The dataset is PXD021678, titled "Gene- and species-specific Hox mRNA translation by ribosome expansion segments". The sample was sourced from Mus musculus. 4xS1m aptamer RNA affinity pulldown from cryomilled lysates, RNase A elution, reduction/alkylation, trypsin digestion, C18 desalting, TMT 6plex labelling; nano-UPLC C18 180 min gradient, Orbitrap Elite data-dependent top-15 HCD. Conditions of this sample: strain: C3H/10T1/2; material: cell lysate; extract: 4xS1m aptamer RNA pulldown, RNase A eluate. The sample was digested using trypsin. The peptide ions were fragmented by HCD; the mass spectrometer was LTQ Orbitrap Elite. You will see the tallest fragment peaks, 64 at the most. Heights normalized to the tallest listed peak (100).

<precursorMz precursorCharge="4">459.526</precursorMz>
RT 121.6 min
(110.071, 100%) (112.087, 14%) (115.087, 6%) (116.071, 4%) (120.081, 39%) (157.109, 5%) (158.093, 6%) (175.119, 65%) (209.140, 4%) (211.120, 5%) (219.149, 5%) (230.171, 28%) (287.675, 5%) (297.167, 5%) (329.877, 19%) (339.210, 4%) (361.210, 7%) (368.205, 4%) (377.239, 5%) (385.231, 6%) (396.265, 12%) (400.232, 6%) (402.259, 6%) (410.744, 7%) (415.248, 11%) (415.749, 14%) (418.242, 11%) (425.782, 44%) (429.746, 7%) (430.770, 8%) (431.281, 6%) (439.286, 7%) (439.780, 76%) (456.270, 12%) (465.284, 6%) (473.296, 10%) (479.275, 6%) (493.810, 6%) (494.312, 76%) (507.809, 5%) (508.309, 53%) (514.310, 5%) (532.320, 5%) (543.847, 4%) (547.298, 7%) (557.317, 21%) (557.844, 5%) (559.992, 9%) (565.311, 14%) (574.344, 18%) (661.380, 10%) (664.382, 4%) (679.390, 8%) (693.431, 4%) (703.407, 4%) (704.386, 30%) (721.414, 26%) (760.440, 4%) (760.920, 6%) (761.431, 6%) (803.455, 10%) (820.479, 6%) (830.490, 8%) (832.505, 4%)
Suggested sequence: [+229.1629]-FK[+229.1629]GSHVFTAARR
Conf.: 99%
Molecular formula: C78[13C]8H137N23[15N]2O19 | Calculated monoisotopic mass: 1834.0732 Da | Cleavages seen: 9 of 11 | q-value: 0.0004 | Measured neutral mass: 1834.075 Da
Explained peaks:
110.071 → immonium H
112.087 → immonium R-NH3
120.081 → immonium F
157.109 → y1-H2O
158.093 → y1-NH3
175.119 → y1
230.171 → tag ion
287.675 → y5^2+
339.210 → b5^3+
361.210 → y6^2+
377.239 → b1
385.231 → y3-NH3
396.265 → b3^2+
400.232 → internal TAAR
402.259 → y3
410.744 → y7^2+
430.770 → b4-H2O^2+
439.780 → b4^2+
456.270 → y4-NH3
473.296 → y4
479.275 → y8^2+
508.309 → b5^2+
557.317 → y5-NH3
557.844 → b6^2+
574.344 → y5
703.407 → y6-H2O
704.386 → y6-NH3
721.414 → y6
803.455 → y7-NH3
820.479 → y7